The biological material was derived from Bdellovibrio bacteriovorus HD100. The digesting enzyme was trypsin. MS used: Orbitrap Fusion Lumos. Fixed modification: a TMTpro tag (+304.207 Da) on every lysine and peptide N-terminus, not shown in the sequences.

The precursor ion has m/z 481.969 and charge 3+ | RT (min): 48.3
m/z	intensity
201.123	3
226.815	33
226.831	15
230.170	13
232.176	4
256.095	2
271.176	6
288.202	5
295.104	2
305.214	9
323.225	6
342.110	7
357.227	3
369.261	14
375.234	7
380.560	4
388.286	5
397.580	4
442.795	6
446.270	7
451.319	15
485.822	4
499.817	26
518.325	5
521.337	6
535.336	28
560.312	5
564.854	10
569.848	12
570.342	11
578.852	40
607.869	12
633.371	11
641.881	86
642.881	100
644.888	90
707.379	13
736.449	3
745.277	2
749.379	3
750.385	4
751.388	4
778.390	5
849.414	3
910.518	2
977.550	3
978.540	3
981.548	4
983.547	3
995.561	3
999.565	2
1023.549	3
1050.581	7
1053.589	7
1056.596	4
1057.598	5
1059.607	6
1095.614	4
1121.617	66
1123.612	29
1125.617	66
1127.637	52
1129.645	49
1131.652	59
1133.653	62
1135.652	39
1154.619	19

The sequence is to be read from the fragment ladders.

The precursor appears at m/z 481.969 with charge 3+; its neutral mass is 1442.885 Da.

y ions read from the C-terminal end; the starting point is water plus a proton (19.018):
y2 288.202: +269.184 = possibly L/I + R
y3 375.234: +87.032 = S
y4 446.270: +71.036 = A
y5 560.312: +114.042 = N
y6 707.379: +147.067 = F
What is left from the last y ion to MH+: 736.51 = K(+304.21) with the terminal +304.21

That gives KFNAS(269.184 Da); these steps do not settle the rest.

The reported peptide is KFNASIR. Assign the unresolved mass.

Gap 269.184 -> IR (269.185)
Peptide mass: 1442.885 Da (calculated).

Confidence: 0.99
Fragment matches:
- 288.202: y(2)
- 375.234: y(3)
- 446.270: y(4)
- 560.312: y(5)
- 707.379: y(6)
- 369.261: b(1)²⁺
- 442.795: b(2)²⁺
- 499.817: b(3)²⁺
- 535.336: b(4)²⁺
- 578.852: b(5)²⁺
- 271.176: y(2)-NH3
- 357.227: y(3)-H2O
- 569.848: b(5)-H2O²⁺
- 570.342: b(5)-NH3²⁺
- 305.214: intact tag